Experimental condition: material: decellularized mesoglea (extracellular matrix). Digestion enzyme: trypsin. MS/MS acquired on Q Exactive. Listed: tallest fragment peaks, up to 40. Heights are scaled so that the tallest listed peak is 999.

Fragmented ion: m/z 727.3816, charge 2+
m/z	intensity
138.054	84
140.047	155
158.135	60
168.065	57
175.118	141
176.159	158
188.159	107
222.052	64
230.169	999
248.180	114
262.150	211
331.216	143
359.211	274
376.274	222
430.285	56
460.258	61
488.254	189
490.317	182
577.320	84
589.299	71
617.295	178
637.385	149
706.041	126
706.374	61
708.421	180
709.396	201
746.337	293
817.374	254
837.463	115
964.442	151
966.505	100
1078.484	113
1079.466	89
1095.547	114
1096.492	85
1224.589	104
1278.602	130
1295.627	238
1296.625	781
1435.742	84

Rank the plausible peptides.
#1 (+229.16)-EEEEAFNK(+229.16)	99%

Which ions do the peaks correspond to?
cleaved tag at 230.169, a1 at 331.216, b1 at 359.211, y1 at 376.274, a2 at 460.258, b2 at 488.254, y2 at 490.317, a3 at 589.299, b3 at 617.295, y3 at 637.385, y4 at 708.421, b4 at 746.337, b5 at 817.374, y5 at 837.463, b6 at 964.442, y6 at 966.505, b7 at 1078.484, y7 at 1095.547